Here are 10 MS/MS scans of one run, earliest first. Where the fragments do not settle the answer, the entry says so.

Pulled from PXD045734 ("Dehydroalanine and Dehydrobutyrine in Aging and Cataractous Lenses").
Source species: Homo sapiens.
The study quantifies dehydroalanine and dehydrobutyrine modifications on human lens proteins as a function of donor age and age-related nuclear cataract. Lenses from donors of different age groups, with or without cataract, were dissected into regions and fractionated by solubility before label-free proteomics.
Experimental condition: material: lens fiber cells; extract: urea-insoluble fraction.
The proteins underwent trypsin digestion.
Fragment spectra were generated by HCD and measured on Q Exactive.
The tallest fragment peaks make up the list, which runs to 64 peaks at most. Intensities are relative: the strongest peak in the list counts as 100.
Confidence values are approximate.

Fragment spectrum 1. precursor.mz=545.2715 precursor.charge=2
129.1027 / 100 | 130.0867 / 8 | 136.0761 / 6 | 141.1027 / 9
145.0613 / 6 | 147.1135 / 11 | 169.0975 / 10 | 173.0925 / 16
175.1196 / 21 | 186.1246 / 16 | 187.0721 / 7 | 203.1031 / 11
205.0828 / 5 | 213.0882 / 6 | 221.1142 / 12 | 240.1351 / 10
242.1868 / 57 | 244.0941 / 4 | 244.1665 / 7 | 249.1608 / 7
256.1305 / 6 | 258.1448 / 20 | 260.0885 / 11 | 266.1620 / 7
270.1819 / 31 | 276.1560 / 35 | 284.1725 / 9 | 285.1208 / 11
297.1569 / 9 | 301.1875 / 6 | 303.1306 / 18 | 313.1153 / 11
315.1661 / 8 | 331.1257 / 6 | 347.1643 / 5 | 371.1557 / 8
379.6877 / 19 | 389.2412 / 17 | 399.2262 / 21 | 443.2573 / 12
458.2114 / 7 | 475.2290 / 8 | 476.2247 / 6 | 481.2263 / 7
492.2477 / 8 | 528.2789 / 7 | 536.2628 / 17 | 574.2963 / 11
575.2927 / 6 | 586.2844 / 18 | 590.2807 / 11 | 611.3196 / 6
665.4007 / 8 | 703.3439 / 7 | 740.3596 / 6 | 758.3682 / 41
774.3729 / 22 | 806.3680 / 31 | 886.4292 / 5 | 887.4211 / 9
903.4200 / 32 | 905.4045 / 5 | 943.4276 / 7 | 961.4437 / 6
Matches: {"GKEAEVQGDR as its M+1 isotope": "99%"}
Monoisotopic mass: 1087.5258 Da; Matched intensity: 19%; Protein: Periaxin (PRX, Q9BXM0); Position in protein: 1071-1080; Neutral mass: 1088.528 Da (M+1 peak); Residues the ladder does not order: G1-K2, G8-D9
Marked peaks: {"y1": 175.1196, "y3": 347.1643, "y4": 475.2290, "y5": 574.2963, "y6": 703.3439, "y7": 774.3729, "y8": 903.4200, "b2": 186.1246, "b3": 315.1661, "b2-NH3": 169.0975, "b3-H2O": 297.1569, "precursor-NH3^2": 536.2628}

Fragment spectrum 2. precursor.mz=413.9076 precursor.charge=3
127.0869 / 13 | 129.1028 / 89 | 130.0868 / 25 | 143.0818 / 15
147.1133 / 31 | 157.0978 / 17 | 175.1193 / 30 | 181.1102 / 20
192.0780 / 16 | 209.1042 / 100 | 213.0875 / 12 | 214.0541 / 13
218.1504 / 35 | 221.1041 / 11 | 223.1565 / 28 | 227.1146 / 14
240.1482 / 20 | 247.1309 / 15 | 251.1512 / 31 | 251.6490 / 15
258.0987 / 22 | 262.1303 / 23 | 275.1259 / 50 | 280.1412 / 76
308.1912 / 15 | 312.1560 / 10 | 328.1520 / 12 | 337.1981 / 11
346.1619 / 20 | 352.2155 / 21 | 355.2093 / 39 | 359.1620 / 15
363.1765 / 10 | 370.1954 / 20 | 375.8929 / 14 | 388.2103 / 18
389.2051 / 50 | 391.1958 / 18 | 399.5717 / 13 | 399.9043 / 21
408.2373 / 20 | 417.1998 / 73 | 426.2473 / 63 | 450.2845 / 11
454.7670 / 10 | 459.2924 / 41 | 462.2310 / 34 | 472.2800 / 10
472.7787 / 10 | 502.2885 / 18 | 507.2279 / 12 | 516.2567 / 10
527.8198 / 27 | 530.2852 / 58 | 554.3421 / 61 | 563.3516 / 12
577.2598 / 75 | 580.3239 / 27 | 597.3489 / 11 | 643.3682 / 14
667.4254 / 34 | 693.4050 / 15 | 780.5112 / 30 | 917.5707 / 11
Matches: {"AAHHIIK[Carbamyl]AHAK": "90%"}
Monoisotopic mass: 1238.6996 Da; Matched intensity: 50%; Protein: Lactase-like protein (LCTL, Q6UWM7); Position in protein: 229-239; Neutral mass: 1238.701 Da; Residues the ladder does not order: none
Marked peaks: {"y1": 147.1133, "y2": 218.1504, "y3": 355.2093, "y4": 426.2473, "y5": 597.3489, "b2": 143.0818, "b3": 280.1412, "b4": 417.1998, "b4^2": 209.1042, "b5": 530.2852, "b6": 643.3682, "y1-H2O": 129.1028, "y1-NH3": 130.0868, "y3-H2O": 337.1981, "y5-NH3": 580.3239, "y6-NH3": 693.4050, "y8-NH3^2": 472.2800, "b3-H2O": 262.1303, "a4": 389.2051, "a5": 502.2885, "precursor-NH3^3": 408.2373, "int AHH": 346.1619, "int HHI": 388.2103, "y8-NH3^2 M+1": 472.7787}

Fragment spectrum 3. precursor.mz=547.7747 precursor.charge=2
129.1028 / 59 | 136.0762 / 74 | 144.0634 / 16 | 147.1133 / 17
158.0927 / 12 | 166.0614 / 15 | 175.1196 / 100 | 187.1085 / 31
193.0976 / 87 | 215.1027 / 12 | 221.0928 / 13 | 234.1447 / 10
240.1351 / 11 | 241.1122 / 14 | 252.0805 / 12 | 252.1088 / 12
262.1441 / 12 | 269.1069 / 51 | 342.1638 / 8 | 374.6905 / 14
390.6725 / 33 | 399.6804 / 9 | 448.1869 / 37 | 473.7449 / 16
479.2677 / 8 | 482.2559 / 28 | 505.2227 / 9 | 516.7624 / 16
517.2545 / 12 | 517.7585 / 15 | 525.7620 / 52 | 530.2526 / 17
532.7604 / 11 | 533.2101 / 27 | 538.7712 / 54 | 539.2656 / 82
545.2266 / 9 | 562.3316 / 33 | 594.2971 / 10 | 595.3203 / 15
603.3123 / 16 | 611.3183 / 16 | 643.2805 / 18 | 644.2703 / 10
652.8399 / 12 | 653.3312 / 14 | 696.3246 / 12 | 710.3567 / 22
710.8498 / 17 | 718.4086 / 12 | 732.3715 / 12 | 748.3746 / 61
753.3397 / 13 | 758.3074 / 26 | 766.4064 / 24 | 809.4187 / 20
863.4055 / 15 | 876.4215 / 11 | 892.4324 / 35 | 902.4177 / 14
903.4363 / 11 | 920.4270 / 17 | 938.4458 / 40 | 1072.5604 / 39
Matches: {"MHLESKATR, carrying a sodium ion in place of a proton (+21.982 Da) at an undetermined site": "90%"}
Protein: Phakinin (BFSP2, Q13515); Position in protein: 138-146; Neutral mass: 1093.535 Da
Marked peaks: {"y1": 175.1196, "y5": 562.3316, "y8^2": 482.2559, "b2": 269.1069, "b4": 533.2101, "b8": 920.4270, "y1-NH3": 158.0927, "y6-NH3": 696.3246, "y7-NH3": 809.4187, "y8-NH3^2": 473.7449, "b8-H2O": 902.4177, "a2": 241.1122, "a4": 505.2227, "a8": 892.4324, "precursor-H2O^2": 538.7712, "precursor-NH3^2": 539.2656}

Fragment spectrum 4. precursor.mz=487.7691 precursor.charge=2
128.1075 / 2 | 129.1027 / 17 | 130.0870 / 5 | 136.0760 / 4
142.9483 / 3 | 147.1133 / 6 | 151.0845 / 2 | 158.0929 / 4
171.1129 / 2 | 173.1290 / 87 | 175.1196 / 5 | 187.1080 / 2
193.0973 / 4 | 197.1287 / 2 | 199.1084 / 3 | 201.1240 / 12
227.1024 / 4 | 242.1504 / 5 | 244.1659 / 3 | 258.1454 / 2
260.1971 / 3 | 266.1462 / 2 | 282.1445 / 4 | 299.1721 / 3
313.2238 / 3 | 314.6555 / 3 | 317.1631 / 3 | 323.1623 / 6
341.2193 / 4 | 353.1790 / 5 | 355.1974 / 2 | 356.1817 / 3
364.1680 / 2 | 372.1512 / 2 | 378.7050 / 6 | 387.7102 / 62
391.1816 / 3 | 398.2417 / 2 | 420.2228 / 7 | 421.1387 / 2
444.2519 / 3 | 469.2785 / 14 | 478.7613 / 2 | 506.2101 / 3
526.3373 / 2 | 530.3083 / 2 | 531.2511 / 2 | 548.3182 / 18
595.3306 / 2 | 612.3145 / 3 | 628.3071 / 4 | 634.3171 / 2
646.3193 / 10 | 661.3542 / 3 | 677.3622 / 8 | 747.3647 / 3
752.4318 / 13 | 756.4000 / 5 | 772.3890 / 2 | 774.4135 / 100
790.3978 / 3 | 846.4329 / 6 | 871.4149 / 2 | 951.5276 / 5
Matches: {"SLPEKGPPK, carrying a sodium ion in place of a proton (+21.982 Da) at an undetermined site": "90%"}
Protein: Filensin (BFSP1, Q12934); Position in protein: 607-615; Neutral mass: 973.524 Da
Marked peaks: {"y1": 147.1133, "y2": 244.1659, "y3": 341.2193, "y4": 398.2417, "y5": 526.3373, "y6": 677.3622, "y7": 774.4135, "y7^2": 387.7102, "y8^2": 444.2519, "b2": 201.1240, "b6": 634.3171, "y1-H2O": 129.1027, "y1-NH3": 130.0870, "y7-H2O": 756.4000, "y7-H2O^2": 378.7050, "a2": 173.1290, "precursor-H2O^2": 478.7613, "int PE[Cation:Na]KGP": 531.2511, "int PE[Cation:Na]KGPP": 628.3071}

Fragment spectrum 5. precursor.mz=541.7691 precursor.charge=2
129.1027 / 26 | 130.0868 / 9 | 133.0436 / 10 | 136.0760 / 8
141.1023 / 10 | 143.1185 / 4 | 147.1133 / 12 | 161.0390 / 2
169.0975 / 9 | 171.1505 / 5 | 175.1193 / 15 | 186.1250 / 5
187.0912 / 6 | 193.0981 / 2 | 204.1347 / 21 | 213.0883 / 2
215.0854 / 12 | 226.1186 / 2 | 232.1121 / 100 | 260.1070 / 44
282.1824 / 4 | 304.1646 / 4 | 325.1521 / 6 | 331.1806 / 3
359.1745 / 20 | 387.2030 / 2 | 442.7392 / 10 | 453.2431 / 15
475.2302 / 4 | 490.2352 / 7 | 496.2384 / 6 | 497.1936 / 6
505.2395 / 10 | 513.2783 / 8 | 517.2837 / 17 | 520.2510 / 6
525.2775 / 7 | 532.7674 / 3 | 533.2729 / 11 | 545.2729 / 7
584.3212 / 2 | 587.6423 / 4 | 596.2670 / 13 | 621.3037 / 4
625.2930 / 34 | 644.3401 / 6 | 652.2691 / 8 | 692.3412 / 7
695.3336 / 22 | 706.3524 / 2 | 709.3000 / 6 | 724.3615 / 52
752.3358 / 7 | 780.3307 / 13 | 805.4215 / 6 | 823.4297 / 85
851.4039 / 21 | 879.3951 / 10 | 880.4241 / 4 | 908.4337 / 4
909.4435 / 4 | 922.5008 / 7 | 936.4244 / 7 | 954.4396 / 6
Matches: {"C[Carbamidomethyl]VVVGDGAVGK + a sodium ion in place of a proton (+21.982 Da) (site open)": "90%"}
Neutral mass: 1081.524 Da
Marked peaks: {"y1": 147.1133, "y2": 204.1347, "y7": 625.2930, "y8": 724.3615, "y9": 823.4297, "y10": 922.5008, "b2": 260.1070, "b3": 359.1745, "b6": 652.2691, "b7": 709.3000, "b8": 780.3307, "b9": 879.3951, "b10": 936.4244, "y1-H2O": 129.1027, "y1-NH3": 130.0868, "y2-H2O": 186.1250, "y8-H2O": 706.3524, "y9-H2O": 805.4215, "y10-NH3^2": 453.2431, "a1": 133.0436, "a2": 232.1121, "a3": 331.1806, "a8": 752.3358, "a9": 851.4039, "a10": 908.4337, "precursor-H2O^2": 532.7674, "a10 M+1": 909.4435}

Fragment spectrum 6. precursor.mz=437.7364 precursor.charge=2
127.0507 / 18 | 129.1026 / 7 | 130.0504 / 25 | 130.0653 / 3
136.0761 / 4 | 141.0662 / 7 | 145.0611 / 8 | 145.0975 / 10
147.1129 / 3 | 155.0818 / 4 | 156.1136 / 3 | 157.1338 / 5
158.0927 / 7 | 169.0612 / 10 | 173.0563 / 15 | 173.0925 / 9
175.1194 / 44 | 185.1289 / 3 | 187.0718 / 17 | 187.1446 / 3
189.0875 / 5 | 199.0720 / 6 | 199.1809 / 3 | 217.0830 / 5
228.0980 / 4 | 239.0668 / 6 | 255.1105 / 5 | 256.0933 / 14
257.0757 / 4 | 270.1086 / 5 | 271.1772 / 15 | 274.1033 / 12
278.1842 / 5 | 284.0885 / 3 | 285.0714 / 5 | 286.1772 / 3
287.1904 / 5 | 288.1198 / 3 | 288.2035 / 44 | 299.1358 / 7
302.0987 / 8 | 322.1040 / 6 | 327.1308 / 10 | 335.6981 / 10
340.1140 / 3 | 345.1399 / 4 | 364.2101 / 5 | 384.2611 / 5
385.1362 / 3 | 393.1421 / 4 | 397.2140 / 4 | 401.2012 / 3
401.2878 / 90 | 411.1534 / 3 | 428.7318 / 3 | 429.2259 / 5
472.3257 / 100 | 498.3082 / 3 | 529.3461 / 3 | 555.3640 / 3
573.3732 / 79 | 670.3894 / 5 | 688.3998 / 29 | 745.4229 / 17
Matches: {"Q[Deamidated]GDTAILR": "99%"}
Monoisotopic mass: 873.4556 Da; Matched intensity: 80%; Protein: Limbic system-associated membrane protein (LSAMP, Q13449); Position in protein: 45-52; Neutral mass: 873.458 Da; Residues the ladder does not order: none
Marked peaks: {"y1": 175.1194, "y2": 288.2035, "y3": 401.2878, "y4": 472.3257, "y5": 573.3732, "y5^2": 287.1904, "y6": 688.3998, "y7": 745.4229, "b2": 187.0718, "b3": 302.0987, "y1-NH3": 158.0927, "y2-NH3": 271.1772, "y3-NH3": 384.2611, "y5-H2O": 555.3640, "y5-H2O^2": 278.1842, "y6-H2O": 670.3894, "y6-H2O^2": 335.6981, "y7-H2O^2": 364.2101, "b2-H2O": 169.0612, "b3-H2O": 284.0885, "b3-NH3": 285.0714, "b4-H2O": 385.1362, "a3": 274.1033, "precursor-H2O^2": 428.7318, "precursor-NH3^2": 429.2259, "int GD-CO": 145.0611, "int TA-CO": 145.0975, "int TA-H2O": 155.0818, "int AI-CO": 157.1338, "int GD": 173.0563, "int TA": 173.0925, "int AI": 185.1289, "int DT-CO": 189.0875, "int DT-H2O": 199.0720, "int DT": 217.0830, "int DTA-H2O": 270.1086, "int TAI": 286.1772, "int DTA": 288.1198, "int GDTA": 345.1399, "int DTAI": 401.2012}

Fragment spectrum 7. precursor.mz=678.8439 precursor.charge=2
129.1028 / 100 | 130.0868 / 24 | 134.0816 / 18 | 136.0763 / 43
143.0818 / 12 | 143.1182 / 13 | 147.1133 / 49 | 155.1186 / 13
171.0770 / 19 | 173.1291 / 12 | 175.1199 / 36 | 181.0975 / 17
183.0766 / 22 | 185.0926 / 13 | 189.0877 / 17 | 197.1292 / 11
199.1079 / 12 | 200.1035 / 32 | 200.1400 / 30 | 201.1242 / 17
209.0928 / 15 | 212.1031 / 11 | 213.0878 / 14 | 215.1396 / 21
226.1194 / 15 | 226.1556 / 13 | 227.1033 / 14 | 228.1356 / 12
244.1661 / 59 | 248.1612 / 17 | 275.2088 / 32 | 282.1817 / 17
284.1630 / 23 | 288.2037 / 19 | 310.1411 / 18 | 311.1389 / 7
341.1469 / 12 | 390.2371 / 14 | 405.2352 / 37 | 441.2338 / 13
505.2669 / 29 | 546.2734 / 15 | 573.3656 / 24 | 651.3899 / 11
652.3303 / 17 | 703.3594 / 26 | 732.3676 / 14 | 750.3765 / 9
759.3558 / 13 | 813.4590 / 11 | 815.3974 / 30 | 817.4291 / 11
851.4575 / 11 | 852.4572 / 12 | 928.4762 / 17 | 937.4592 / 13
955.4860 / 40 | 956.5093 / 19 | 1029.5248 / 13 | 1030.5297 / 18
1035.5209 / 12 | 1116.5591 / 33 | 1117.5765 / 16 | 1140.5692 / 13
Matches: {"AQQTLYFDDKK": "99%"}
Monoisotopic mass: 1355.6721 Da; Matched intensity: 34%; Protein: Cell adhesion molecule 2 (CADM2, Q8N3J6); Position in protein: 60-70; Neutral mass: 1355.673 Da; Termini: one end was not made by the enzyme; Residues the ladder does not order: A1-Q2
Marked peaks: {"y1": 147.1133, "y2": 275.2088, "y3": 390.2371, "y4": 505.2669, "y5": 652.3303, "y6": 815.3974, "y7": 928.4762, "y8": 1029.5248, "b2": 200.1035, "y1-H2O": 129.1028, "y1-NH3": 130.0868, "y9-NH3": 1140.5692, "b2-NH3": 183.0766, "b3-NH3": 311.1389, "Imm-Y": 136.0763}

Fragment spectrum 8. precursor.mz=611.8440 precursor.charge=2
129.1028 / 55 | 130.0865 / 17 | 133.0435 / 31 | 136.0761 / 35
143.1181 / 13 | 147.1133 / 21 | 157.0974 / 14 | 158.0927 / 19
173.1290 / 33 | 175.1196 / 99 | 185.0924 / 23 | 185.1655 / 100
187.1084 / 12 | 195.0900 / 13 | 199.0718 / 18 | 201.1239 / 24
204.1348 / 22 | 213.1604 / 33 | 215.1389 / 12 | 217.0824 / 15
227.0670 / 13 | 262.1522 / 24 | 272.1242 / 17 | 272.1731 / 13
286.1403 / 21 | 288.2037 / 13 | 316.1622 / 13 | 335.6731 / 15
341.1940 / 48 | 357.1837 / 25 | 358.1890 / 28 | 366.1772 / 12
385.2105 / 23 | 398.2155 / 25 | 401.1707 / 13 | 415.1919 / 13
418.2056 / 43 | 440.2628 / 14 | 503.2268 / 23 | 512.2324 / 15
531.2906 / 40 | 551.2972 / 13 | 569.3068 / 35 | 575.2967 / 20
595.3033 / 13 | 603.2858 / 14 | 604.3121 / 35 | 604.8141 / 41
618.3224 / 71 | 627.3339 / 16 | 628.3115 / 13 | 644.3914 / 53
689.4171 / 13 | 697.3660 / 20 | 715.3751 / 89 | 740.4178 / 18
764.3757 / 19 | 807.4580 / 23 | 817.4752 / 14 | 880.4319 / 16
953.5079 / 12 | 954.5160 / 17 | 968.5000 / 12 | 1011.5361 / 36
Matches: {"[Carbamidomethyl]-VLGDVIEVHGK": "55%", "VLGD[Carbamidomethyl]VIEVHGK": "10%"}
Too few site-determining ions to place the modification firmly.
Neutral mass: 1221.673 Da
Marked peaks for the leading candidate: {"y1": 147.1133, "y2": 204.1348, "y3": 341.1940, "y4": 440.2628, "y5": 569.3068, "y9": 953.5079, "b1": 157.0974, "y1-NH3": 130.0865, "y2-NH3": 187.1084, "y5-H2O": 551.2972, "a1": 129.1028}

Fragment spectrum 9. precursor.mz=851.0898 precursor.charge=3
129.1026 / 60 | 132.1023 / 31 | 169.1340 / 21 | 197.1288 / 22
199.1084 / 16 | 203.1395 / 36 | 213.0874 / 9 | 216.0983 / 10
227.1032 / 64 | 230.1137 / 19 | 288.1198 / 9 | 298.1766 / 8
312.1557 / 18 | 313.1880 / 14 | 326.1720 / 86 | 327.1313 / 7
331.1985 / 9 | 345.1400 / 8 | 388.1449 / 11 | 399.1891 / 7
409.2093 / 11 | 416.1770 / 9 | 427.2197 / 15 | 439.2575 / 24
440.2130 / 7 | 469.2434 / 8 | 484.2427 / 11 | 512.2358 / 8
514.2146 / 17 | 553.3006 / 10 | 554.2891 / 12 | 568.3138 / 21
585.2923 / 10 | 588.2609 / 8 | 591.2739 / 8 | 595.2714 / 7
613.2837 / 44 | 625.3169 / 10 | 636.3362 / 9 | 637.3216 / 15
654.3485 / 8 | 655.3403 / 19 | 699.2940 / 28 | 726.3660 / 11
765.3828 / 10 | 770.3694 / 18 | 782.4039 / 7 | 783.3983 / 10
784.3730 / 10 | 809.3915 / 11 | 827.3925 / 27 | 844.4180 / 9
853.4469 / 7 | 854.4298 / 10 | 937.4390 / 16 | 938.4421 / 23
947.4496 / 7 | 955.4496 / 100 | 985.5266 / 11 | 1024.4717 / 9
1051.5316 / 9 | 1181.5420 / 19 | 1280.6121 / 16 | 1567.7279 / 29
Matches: {"GAKPDVSN[Deamidated]GQPEVTGEPVELNTQAL": "99%"}
Monoisotopic mass: 2550.2449 Da; Matched intensity: 58%; Protein: Lens fiber major intrinsic protein (MIP, P30301); Position in protein: 239-263; Neutral mass: 2550.248 Da; Residues the ladder does not order: G1-D5, P11-E12, T14-E16, P17-T22
Marked peaks: {"y1": 132.1023, "y2": 203.1395, "y3": 331.1985, "b5": 469.2434, "b6": 568.3138, "b7": 655.3403, "b8": 770.3694, "b9": 827.3925, "b10": 955.4496, "b12": 1181.5420, "b12^2": 591.2739, "b13": 1280.6121, "b16": 1567.7279, "b16^2": 784.3730, "y3-H2O": 313.1880, "b10-H2O": 937.4390, "b19-NH3^2": 938.4421, "int TGE": 288.1198, "int PDV": 312.1557, "int PEV": 326.1720, "int SN[Deamidated]GQ": 388.1449, "int PDVS": 399.1891, "int PEVT": 427.2197, "int PVEL": 439.2575, "int PEVTG": 484.2427, "int PDVSN[Deamidated]": 514.2146, "int PVELN": 553.3006, "int PEVTGE": 613.2837, "int PVELNT": 654.3485}

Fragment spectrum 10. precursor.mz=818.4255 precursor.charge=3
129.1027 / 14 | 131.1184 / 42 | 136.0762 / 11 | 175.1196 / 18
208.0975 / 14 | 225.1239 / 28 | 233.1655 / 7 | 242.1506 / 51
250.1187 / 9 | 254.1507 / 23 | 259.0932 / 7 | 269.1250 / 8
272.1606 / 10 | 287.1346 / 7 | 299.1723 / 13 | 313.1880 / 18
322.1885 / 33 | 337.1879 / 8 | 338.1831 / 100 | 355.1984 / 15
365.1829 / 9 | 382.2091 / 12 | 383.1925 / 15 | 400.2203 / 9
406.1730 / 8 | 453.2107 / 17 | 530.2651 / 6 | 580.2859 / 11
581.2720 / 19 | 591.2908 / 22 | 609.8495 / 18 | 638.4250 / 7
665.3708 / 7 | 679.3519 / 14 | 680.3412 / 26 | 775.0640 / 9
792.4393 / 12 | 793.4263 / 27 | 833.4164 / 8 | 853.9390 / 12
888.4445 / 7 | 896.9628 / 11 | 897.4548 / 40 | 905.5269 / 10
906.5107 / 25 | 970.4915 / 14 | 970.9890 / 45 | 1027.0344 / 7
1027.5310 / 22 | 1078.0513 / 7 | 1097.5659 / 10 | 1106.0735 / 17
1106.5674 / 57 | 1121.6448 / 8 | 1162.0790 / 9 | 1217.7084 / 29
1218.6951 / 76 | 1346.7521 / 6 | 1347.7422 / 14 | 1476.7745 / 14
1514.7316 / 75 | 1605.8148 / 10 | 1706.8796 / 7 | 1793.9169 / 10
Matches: {"LQGTLFSTEEEPSKLLVQN[Deamidated]YR": "99%"}
Monoisotopic mass: 2452.2486 Da; Matched intensity: 67%; Protein: Carbonic anhydrase 14 (CA14, Q9ULX7); Position in protein: 244-264; Neutral mass: 2452.255 Da; Residues the ladder does not order: L1-Q2, S13-K14
Marked peaks: {"y1": 175.1196, "y2": 338.1831, "y3": 453.2107, "y4": 581.2720, "y5": 680.3412, "y6": 793.4263, "y7": 906.5107, "y9": 1121.6448, "y10": 1218.6951, "y10^2": 609.8495, "y11": 1347.7422, "y12": 1476.7745, "y13": 1605.8148, "y14": 1706.8796, "y14^2": 853.9390, "y15": 1793.9169, "y15^2": 897.4548, "y16^2": 970.9890, "y17^2": 1027.5310, "y18^2": 1078.0513, "y19^2": 1106.5674, "b2": 242.1506, "b3": 299.1723, "b4": 400.2203, "y11-H2O^2": 665.3708, "y15-H2O^2": 888.4445, "y19-H2O^2": 1097.5659, "y20-NH3^2": 1162.0790, "b2-NH3": 225.1239, "b4-H2O": 382.2091, "b4-NH3": 383.1925, "int GTL-H2O": 254.1507, "int EE": 259.0932, "int QGT-H2O": 269.1250, "int GTL": 272.1606, "int QGT": 287.1346, "int PSK": 313.1880, "int PSKLLV": 638.4250, "Imm-Y": 136.0762}